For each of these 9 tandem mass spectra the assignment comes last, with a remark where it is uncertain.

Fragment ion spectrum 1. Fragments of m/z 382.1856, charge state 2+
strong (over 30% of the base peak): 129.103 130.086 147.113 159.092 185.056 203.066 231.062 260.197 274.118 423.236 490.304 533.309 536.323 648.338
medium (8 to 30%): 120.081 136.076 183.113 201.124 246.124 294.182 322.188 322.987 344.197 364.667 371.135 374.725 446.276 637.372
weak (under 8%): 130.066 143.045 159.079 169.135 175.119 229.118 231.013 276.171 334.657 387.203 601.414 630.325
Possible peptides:
1. DDSWLK (99%)
Modified residues: none
Taxon: Homo sapiens
Observed mass: 762.357 Da
Fragment assignments: 129.103 is y1-H2O, 130.086 is y1-NH3, 147.113 is y1, 159.092 is imm W, 203.066 is a2, 231.062 is b2, 246.124 is internal-SW-CO, 260.197 is y2, 274.118 is internal-SW, 387.203 is internal-SWL, 446.276 is y3, 533.309 is y4, 630.325 is y5-H2O, 648.338 is y5

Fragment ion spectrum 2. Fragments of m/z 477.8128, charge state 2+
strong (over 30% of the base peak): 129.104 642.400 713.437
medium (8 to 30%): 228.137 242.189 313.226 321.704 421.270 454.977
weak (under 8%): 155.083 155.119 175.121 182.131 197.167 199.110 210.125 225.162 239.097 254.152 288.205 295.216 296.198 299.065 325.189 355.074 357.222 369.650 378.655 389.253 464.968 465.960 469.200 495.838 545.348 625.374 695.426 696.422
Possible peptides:
1. LKAPGVITR (99%)
Modified residues: none
Taxon: Homo sapiens
Observed mass: 953.611 Da
Fragment assignments: 155.083 is internal-PG, 175.121 is y1, 225.162 is b2-NH3, 242.189 is b2, 254.152 is internal-PGV, 295.216 is b3-H2O, 296.198 is b3-NH3, 313.226 is b3, 321.704 is y6(2+), 325.189 is internal-APGV, 357.222 is y7(2+), 389.253 is y3, 421.270 is y8(2+), 545.348 is y5, 625.374 is y6-NH3, 642.400 is y6, 695.426 is y7-H2O, 713.437 is y7

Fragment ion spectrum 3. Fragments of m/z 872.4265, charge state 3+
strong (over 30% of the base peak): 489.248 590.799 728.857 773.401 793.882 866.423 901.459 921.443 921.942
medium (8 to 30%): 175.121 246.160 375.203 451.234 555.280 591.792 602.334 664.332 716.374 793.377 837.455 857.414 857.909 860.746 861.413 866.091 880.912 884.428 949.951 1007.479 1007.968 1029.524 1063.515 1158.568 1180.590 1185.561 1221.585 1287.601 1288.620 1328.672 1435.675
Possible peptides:
1. KPMVHM(ox)LWAAFEEQQGNINEAR (55%)
2. KPM(ox)VHMLWAAFEEQQGNINEAR (40%)
Taxon: Homo sapiens
Observed mass: 2614.258 Da
Fragment assignments (top candidate): 175.121 is y1, 246.160 is y2, 375.203 is y3, 451.234 is y8(2+), 489.248 is y4, 602.334 is y5, 716.374 is y6, 773.401 is y7, 793.882 is b13(2+), 857.909 is b14(2+), 866.423 is precursor-H2O(3+), 884.428 is y8-NH3, 901.459 is y8, 921.942 is b15(2+), 1007.479 is b17(2+), 1029.524 is y9, 1158.568 is y10, 1185.561 is b20(2+), 1287.601 is y11, 1328.672 is b11

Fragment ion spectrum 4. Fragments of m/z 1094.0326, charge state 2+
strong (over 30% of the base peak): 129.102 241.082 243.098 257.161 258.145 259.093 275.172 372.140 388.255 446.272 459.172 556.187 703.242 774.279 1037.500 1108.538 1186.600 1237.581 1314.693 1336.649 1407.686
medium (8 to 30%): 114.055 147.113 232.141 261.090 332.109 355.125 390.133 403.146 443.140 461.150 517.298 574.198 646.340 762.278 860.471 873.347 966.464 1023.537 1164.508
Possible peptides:
1. (carb)-AEQSDEAVKYYTLEEIQK (99%)
Modified residues: carbamylation on the N-terminus
Taxon: Homo sapiens
Observed mass: 2186.051 Da
Fragment assignments: 129.102 is y1-H2O, 147.113 is y1, 257.161 is y2-H2O, 258.145 is y2-NH3, 275.172 is y2, 332.109 is internal-SDE, 355.125 is b3-NH3, 388.255 is y3, 403.146 is internal-SDEA, 517.298 is y4, 646.340 is y5, 860.471 is y7, 1023.537 is y8, 1164.508 is b10, 1186.600 is y9, 1314.693 is y10

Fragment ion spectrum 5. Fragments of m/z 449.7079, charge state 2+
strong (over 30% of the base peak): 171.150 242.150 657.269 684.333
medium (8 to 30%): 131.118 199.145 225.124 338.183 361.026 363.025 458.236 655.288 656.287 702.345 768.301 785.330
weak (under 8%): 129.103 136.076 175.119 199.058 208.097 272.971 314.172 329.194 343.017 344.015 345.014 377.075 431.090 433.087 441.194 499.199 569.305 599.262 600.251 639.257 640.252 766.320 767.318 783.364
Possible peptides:
1. IQ(deam)GTC(cam)YR (98%)
Modified residues: deamidation on Q2 and carbamidomethylation on C5
Taxon: Homo sapiens
Observed mass: 897.401 Da
Fragment assignments: 136.076 is imm Y, 175.119 is y1, 225.124 is b2-H2O, 338.183 is y2, 441.194 is precursor-NH3(2+), 599.262 is y4, 639.257 is y5-NH3, 656.287 is y5, 767.318 is y6-H2O, 768.301 is y6-NH3, 785.330 is y6

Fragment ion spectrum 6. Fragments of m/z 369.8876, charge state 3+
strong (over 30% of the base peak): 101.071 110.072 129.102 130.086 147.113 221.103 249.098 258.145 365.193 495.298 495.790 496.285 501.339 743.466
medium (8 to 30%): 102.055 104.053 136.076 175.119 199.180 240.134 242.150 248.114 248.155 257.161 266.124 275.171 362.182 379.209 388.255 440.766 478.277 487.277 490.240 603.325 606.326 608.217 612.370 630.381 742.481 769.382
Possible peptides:
1. VQHIQ(deam)LLQK (99%)
Modified residues: deamidation on Q5
Taxon: Homo sapiens
Observed mass: 1106.641 Da
Fragment assignments: 101.071 is imm Q, 110.072 is imm H, 129.102 is y1-H2O, 130.086 is y1-NH3, 147.113 is y1, 242.150 is internal-LQ, 257.161 is y2-H2O, 258.145 is y2-NH3, 266.124 is internal-QH, 275.171 is y2, 365.193 is b3, 379.209 is internal-QHI, 388.255 is y3, 440.766 is y7(2+), 478.277 is b4, 496.285 is y8-NH3(2+), 501.339 is y4, 630.381 is y5, 743.466 is y6

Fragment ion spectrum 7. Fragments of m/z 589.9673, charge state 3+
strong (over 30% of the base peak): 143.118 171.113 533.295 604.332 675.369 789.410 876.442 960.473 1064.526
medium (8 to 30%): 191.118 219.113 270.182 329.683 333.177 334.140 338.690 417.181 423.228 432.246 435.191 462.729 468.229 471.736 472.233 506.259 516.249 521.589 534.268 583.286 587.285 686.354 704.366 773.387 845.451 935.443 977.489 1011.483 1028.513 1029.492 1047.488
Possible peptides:
1. AVVSM(ox)TVSTSNAATVADK (99%)
Modified residues: oxidation on M5
Taxon: Homo sapiens
Observed mass: 1766.880 Da
Fragment assignments: 143.118 is a2, 171.113 is b2, 270.182 is b3, 333.177 is y3, 432.246 is y4, 435.191 is internal-VSM(ox)T, 533.295 is y5, 587.285 is b6-H2O, 604.332 is y6, 675.369 is y7, 686.354 is b7-H2O, 704.366 is b7, 773.387 is b8-H2O, 789.410 is y8, 876.442 is y9, 960.473 is y10-NH3, 977.489 is y10, 1047.488 is y11-NH3, 1064.526 is y11

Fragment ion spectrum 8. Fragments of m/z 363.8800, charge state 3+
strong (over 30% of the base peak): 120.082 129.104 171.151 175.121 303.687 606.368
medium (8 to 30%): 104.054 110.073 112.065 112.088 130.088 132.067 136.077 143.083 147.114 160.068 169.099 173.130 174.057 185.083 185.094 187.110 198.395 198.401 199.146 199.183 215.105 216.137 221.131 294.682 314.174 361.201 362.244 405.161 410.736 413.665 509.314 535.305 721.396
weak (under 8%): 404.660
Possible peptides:
1. (ac)-KVVDPFSKK (90%)
Modified residues: acetylation on the N-terminus
Taxon: Homo sapiens
Observed mass: 1088.618 Da
Fragment assignments: 120.082 is imm F, 129.104 is y1-H2O, 130.088 is y1-NH3, 147.114 is y1, 171.151 is internal-VV-CO, 187.110 is internal-VD-CO, 199.146 is internal-VV, 215.105 is internal-VD, 216.137 is internal-SK, 294.682 is y5-H2O(2+), 303.687 is y5(2+), 314.174 is internal-VVD, 361.201 is y6(2+), 362.244 is y3, 410.736 is y7(2+), 509.314 is y4, 606.368 is y5, 721.396 is y6

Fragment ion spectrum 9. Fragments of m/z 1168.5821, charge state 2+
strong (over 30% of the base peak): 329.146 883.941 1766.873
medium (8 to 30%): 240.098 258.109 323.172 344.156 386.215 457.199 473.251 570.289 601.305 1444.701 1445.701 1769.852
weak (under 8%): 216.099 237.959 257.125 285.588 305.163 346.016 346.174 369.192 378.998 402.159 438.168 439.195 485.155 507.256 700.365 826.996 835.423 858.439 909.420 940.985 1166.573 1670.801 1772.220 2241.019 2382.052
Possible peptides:
1. (ac)-ASGAQLPPQPSSSEVSAVQSPGGR (90%)
Modified residues: acetylation on the N-terminus
Taxon: Homo sapiens
Observed mass: 2335.150 Da
Fragment assignments: 216.099 is internal-QS, 240.098 is b3-H2O, 257.125 is internal-GAQ, 258.109 is b3, 323.172 is internal-PPQ, 329.146 is b4, 344.156 is internal-SGAQ, 369.192 is y4-NH3, 386.215 is y4, 439.195 is b5-H2O, 457.199 is b5, 473.251 is y5, 507.256 is internal-PPQPS, 570.289 is b6, 601.305 is y6, 700.365 is y7, 835.423 is y17(2+), 858.439 is y9, 883.941 is y18(2+), 1444.701 is y15, 1445.701 is y15 13C, 1766.873 is y18

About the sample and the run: Organism of origin: Homo sapiens. Protein digestion was performed with trypsin. Fragmentation type: HCD.